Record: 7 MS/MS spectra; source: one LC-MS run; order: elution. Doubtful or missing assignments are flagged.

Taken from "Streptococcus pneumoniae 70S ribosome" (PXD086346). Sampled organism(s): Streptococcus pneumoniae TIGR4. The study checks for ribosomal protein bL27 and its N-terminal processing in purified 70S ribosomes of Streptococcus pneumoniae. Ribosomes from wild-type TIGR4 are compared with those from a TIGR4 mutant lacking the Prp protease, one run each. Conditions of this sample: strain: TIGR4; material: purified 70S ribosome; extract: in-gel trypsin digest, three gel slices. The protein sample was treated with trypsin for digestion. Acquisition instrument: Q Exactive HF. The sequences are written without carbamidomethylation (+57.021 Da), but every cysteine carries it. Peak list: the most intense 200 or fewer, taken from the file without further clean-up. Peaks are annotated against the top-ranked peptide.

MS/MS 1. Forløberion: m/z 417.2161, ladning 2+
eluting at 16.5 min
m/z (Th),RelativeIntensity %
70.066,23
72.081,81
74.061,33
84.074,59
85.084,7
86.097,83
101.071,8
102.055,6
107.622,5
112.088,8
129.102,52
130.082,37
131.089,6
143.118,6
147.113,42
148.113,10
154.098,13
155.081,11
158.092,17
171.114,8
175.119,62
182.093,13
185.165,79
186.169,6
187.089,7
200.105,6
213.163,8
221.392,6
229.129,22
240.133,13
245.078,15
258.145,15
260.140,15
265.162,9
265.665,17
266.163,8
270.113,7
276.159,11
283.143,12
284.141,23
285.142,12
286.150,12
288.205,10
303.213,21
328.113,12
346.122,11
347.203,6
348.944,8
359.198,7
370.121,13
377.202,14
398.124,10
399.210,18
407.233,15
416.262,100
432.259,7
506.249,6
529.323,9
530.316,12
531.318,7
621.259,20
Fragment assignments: y1 at 147.11, y2 at 276.16, y3 at 377.20, y4 at 506.25, b2 at 213.16, y1-H2O at 129.10, y2-H2O at 258.15, y3-H2O at 359.20, a2 at 185.17, immonium V at 72.08, immonium T at 74.06, immonium L/I at 86.10, immonium E at 102.06, a2 isotope at 186.17
Likeliest peptide: VIDETEK (confidence 0.75)

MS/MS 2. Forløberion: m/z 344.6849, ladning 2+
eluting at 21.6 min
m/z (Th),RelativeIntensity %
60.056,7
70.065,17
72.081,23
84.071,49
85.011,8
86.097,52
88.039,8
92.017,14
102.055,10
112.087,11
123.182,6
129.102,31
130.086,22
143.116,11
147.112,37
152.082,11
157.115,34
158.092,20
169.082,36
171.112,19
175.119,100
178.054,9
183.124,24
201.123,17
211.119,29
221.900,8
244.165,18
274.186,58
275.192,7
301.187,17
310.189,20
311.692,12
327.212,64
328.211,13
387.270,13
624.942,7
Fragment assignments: y1 at 147.11, y2 at 244.17, y1-H2O at 129.10, y1-NH3 at 130.09, immonium P at 70.07
Likeliest peptide: SQGATPK (confidence 0.30)

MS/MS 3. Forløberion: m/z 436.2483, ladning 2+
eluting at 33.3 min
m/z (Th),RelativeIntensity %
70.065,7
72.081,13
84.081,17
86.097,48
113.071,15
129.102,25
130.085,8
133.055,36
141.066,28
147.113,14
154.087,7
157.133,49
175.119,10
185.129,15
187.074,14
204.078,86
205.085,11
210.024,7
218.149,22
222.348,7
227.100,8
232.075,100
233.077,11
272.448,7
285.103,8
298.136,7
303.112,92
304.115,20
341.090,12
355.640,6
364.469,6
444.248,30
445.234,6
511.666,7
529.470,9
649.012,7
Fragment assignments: y1 at 147.11, y2 at 218.15, y4 at 444.25, b2 at 185.13, y1-H2O at 129.10, y1-NH3 at 130.09, a2 at 157.13, immonium P at 70.07, immonium V at 72.08, immonium K-NH3 at 84.08, immonium L/I at 86.10
Likeliest peptide: ALSGVPEAK (confidence 0.75)

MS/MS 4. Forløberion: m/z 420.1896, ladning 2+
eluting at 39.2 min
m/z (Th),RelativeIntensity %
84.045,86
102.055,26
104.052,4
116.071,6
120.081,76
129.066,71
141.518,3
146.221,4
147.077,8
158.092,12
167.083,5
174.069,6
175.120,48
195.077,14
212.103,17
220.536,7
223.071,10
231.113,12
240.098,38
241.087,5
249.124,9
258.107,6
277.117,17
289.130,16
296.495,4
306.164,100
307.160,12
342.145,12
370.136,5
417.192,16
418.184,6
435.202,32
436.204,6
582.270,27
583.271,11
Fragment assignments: nothing assigned
Likeliest peptide: no confident match

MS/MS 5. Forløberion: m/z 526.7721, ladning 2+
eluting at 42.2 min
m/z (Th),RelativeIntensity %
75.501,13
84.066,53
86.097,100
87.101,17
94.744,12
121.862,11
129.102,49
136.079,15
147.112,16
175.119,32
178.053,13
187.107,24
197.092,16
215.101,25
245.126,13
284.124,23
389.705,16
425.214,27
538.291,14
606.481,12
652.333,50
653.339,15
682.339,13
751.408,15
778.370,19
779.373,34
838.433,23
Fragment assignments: nothing assigned
Likeliest peptide: none found

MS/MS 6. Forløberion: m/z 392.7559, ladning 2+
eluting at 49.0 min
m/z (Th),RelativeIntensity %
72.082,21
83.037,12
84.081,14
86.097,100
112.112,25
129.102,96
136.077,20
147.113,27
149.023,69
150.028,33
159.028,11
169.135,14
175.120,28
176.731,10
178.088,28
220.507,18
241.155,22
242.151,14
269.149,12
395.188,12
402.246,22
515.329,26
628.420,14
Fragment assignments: nothing assigned
Likeliest peptide: no peptide assigned

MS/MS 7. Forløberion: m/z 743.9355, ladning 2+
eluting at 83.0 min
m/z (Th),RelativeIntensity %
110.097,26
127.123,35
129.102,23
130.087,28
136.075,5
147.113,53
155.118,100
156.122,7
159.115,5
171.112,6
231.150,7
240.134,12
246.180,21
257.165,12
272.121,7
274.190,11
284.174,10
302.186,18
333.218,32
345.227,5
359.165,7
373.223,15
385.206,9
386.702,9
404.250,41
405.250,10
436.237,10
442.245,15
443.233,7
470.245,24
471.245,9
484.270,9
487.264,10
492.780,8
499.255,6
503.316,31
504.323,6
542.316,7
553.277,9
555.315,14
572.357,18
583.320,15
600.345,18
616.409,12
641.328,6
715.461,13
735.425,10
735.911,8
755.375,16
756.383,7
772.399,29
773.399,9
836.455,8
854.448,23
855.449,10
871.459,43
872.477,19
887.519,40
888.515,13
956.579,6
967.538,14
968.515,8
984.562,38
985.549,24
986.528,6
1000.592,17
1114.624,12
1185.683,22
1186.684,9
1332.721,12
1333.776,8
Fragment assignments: nothing assigned
Likeliest peptide: not identified